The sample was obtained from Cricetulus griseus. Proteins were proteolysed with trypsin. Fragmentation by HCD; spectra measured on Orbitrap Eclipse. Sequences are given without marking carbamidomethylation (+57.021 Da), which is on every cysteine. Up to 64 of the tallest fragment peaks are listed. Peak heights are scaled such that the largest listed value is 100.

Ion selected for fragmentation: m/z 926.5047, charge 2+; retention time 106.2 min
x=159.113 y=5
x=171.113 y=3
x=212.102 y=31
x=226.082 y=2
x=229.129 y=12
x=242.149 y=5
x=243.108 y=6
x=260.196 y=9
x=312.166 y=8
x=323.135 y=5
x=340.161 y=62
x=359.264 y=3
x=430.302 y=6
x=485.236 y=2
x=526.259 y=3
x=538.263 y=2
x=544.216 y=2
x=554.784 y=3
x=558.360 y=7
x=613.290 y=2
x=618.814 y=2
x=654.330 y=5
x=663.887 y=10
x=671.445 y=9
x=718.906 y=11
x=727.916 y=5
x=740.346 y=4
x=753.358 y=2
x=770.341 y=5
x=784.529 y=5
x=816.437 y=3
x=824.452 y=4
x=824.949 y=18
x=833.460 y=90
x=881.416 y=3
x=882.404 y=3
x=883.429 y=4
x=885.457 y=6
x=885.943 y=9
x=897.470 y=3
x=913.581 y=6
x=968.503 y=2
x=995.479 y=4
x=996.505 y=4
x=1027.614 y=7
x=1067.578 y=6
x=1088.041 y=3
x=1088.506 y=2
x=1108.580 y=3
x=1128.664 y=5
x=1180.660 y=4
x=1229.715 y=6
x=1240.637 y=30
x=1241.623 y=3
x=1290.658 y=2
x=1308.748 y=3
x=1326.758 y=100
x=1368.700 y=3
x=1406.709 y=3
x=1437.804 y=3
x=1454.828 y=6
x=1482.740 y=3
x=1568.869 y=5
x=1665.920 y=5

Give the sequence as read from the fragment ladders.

Neutral precursor mass: 1850.995 Da, from m/z 926.5047 at charge 2+.

y ladder as read from the C-terminus, with water plus a proton (19.018) as the base:
y2 260.196: +241.178 = a gap that could be K + L/I
y3 359.264: +99.068 = V
y4 430.302: +71.038 = A
y5 558.360: +128.058 = Q
y6 671.445: +113.085 = L/I
y7 784.529: +113.084 = L/I
y8 913.581: +129.052 = E
y9 1027.614: +114.033 = N
y10 1128.664: +101.050 = T
y11 1229.715: +101.051 = T
y12 1326.758: +97.043 = P
y13 1454.828: +128.070 = Q
y14 1568.869: +114.041 = N
y15 1665.920: +97.051 = P
Difference between MH+ and the last y ion: 186.08 = a gap that could be W, or A + D, or E + G, or S + V

The steps fix [gap 186.08]PNQPTTNELLQAV[gap 241.178], where a mass stands for residues that they leave open. L = Leu or Ile.

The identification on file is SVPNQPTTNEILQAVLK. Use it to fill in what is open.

186.08 Da is SV, whose residues add up to 186.100.
241.178 Da is LK, whose residues add up to 241.179.
The whole peptide comes to 1851.010 Da, against 1850.995 measured.

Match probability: 0.99
Fragment ions: a2 at 159.113 | internal PN at 212.102 | internal NQ at 243.108 | y2 at 260.196 | internal PNQ at 340.161 | y3 at 359.264 | y4 at 430.302 | b5 at 526.259 | internal PNQPT at 538.263 | y5 at 558.360 | y12^2 at 663.887 | y6 at 671.445 | y13-18^2 at 718.906 | y13^2 at 727.916 | y7 at 784.529 | y15-18^2 at 824.452 | y15-17^2 at 824.949 | y15^2 at 833.460 | y8 at 913.581 | y9 at 1027.614 | y10 at 1128.664 | y11 at 1229.715 | y12-18 at 1308.748 | y12 at 1326.758 | y13-17 at 1437.804 | y13 at 1454.828 | y14 at 1568.869 | y15 at 1665.920
Likely also present: AVAENQPFLIEAMTYR (2+, m/z 926.97): b2 at 171.113 | b3 at 242.149 | b5 at 485.236 | b6 at 613.290 | y7 at 883.429 | y10 at 1240.637 | y11 at 1368.700 | y12 at 1482.740